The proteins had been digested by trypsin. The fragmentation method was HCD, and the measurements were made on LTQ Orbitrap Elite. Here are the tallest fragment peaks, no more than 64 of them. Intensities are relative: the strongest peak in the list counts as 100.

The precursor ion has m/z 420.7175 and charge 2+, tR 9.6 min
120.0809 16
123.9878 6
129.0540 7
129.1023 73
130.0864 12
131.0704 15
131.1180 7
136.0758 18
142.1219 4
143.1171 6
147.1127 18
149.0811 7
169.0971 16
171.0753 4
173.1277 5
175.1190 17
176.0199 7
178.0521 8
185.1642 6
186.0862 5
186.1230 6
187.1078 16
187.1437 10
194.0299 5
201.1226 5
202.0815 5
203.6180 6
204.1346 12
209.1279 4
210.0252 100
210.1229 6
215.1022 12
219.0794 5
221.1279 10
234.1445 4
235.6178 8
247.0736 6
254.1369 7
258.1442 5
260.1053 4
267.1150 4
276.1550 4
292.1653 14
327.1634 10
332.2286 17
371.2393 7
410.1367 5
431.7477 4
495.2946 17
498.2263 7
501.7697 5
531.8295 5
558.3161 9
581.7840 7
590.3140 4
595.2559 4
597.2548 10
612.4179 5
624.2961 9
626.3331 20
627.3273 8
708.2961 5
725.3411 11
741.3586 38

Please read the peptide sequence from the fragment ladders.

The precursor ion (m/z 420.7175, charge 2+) has a neutral mass of 839.420 Da.

y series read C-terminus first; origin at water plus a proton (19.018):
y1 147.1127: +128.0949 = K
y2 204.1346: +57.0219 = G
y3 332.2286: +128.0940 = K
y4 495.2946: +163.0660 = Y
y5 626.3331: +131.0385 = M
y6 741.3586: +115.0255 = D
From the last y ion up to MH+: 99.07 = V

The spectrum matches VDMYKGK, whose calculated mass is 839.421 Da.

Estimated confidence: 99%
Assignments:
147.11: y1 +K
204.13: y2 +G
332.23: y3 +K
495.29: y4 +Y
626.33: y5 +M
741.36: y6 +D
215.10: b2 +VD
129.10: y1-H2O
130.09: y1-NH3
186.12: y2-H2O
187.11: a2
410.14: internal-DMY
136.08: Y immonium